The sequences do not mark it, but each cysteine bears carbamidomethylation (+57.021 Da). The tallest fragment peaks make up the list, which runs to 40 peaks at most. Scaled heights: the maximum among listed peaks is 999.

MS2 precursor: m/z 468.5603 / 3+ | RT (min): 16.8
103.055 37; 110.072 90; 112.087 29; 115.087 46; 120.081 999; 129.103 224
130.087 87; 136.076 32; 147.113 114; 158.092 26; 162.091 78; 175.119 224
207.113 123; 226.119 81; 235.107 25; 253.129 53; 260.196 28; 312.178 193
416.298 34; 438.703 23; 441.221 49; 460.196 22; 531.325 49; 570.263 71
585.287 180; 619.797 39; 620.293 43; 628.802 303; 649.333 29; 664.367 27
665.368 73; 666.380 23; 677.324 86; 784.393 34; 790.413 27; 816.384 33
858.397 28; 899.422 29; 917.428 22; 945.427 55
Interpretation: FSGGRDTIEEHR
Assignment confidence: confident, 99%
Elemental formula: C58H90N20O21 | Backbone bonds with an ion: 8 of 11 | Species: Homo sapiens | Order not fixed by the main ion series: G3-R5, T7-I8
Labelled peaks:
m/z 110.072: H immonium
m/z 112.087: R-NH3 immonium
m/z 120.081: F immonium
m/z 158.092: y1-NH3
m/z 175.119: y1
m/z 207.113: a2
m/z 235.107: b2
m/z 253.129: b5++
m/z 312.178: y2
m/z 441.221: y3
m/z 570.263: y4
m/z 585.287: y10++
m/z 619.797: y11-H2O++
m/z 620.293: y11-NH3++
m/z 628.802: y11++
m/z 784.393: y6
m/z 899.422: y7

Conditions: The specimen is from Homo sapiens. The sample: material: lung tissue; clinical group: adjacent non-tumor lung; method: label-free LC-MS/MS, Q Exactive, basic reversed-phase fractionation; fraction: bRPLC fraction 12. Fragmentation used: HCD.